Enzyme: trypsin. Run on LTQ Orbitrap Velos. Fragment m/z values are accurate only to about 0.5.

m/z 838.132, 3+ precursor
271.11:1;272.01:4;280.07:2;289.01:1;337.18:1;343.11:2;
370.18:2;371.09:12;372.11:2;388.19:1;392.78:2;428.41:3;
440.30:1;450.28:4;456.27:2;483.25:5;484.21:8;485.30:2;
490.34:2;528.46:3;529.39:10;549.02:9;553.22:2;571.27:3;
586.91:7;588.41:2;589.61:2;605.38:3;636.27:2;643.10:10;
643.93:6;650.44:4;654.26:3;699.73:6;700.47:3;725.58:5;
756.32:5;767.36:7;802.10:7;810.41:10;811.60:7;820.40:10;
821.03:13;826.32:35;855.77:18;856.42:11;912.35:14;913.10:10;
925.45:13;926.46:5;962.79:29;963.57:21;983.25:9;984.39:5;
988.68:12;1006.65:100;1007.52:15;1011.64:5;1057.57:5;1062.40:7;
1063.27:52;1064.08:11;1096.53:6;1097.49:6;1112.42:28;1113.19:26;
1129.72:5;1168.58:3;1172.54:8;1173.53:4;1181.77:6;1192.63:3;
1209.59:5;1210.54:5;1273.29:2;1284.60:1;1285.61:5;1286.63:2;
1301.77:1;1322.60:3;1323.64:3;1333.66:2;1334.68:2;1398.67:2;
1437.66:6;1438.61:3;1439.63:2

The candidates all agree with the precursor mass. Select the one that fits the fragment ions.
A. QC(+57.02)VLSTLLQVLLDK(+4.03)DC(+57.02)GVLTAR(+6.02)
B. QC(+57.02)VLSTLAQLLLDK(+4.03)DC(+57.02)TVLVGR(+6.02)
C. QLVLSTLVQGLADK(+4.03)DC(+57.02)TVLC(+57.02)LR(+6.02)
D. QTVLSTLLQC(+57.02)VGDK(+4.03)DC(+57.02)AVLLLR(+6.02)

Pick B, QC(+57.02)VLSTLAQLLLDK(+4.03)DC(+57.02)TVLVGR(+6.02). The number of matched b and y ions is 11 for A, 27 for B, 2 for C and 8 for D.

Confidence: confident
Annotation: b2-NH3 272.01; b2 289.01; b3-H2O 370.18; b3-NH3 371.09; b3-NH3 13C 372.11; y4 450.28; b4-H2O 483.25; b4-NH3 484.21; b4-NH3 13C 485.30; y9^2 529.39; y10^2 586.91; b5 588.41; y6 650.44; y13^2 756.32; y7 810.41; y7 13C 811.60; y14^2 820.40; y15^2 855.77; y16^2 912.35; y8 925.45; y8 13C 926.46; y17^2 962.79; y18^2 1006.65; y9 1057.57; y19^2 1063.27; b10-H2O 1096.53; b10-NH3 1097.49; y20^2 1112.42; y10 1172.54; y10 13C 1173.53; y21^2 1192.63; b11-H2O 1209.59; y11 1285.61; y11 13C 1286.63; y12 1398.67